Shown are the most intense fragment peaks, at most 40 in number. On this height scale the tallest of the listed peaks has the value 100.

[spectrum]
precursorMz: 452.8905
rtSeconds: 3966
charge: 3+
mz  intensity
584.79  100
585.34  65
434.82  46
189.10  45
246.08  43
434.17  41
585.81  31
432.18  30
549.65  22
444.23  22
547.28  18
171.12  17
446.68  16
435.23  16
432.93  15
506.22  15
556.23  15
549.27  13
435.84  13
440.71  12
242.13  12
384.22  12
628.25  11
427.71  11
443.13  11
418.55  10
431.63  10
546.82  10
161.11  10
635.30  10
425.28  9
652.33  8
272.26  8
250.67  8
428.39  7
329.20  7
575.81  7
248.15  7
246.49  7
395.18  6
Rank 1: TSGVFLM[+15.9949]QTSGGR, 35%; else EEGEHIREMVK, 5%; else something else, 60%
The evidence is split between these peptides.
Annotated peaks under the best match:
556.23	y10^2
584.79	y11^2
628.25	y12^2
189.10	b2
246.08	b3
440.71	b8^2
575.81	y11-H2O^2
171.12	b2-H2O
161.11	a2

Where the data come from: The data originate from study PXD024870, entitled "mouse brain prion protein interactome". The sample material stems from Mus musculus. Sample details: material: brain; genotype: wild type; treatment: formaldehyde perfusion crosslinking; extract: PrP co-immunoprecipitate (D18 antibody). Proteolysis was carried out with trypsin. Mass spectrometer: Orbitrap Fusion ETD. Fragmentation method: CID. MS2 resolution: low (0.5 m/z tolerance).